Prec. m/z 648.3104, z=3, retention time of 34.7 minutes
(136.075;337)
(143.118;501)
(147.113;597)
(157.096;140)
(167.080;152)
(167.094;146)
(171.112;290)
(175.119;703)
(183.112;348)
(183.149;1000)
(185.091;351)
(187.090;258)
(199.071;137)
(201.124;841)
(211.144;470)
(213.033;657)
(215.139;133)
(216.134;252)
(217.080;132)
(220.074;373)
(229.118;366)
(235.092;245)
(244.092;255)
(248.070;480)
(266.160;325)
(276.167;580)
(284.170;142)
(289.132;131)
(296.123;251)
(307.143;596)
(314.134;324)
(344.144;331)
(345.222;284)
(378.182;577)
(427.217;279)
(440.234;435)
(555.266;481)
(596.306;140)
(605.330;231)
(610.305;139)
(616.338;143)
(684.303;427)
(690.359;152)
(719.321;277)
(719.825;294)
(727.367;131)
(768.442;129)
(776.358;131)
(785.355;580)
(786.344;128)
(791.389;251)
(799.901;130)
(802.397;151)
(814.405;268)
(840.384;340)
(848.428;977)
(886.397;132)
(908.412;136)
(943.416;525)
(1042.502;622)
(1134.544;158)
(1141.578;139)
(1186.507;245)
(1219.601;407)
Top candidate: SC[+57.0215]PSELQVH[+57.0215]GTGGVVAC[+57.0215]K
Confidence: likely
Could also be: none in contention
Peak labels:
y1 147.113
a2 220.074
b2 248.070
y2-H2O 289.132
PSE-H2O internal 296.123
y2 307.143
PSE internal 314.134
y3 378.182
PSEL internal 427.217
b13²⁺ 684.303
y7 690.359
y15-NH3²⁺ 791.389
y15²⁺ 799.901
y9 848.428
y10 1042.502
y11 1141.578

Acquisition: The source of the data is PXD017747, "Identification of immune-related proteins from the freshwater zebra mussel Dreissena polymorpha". Origin (species): Dreissena polymorpha. The proteins had been digested by trypsin. Spectra from Q Exactive HF.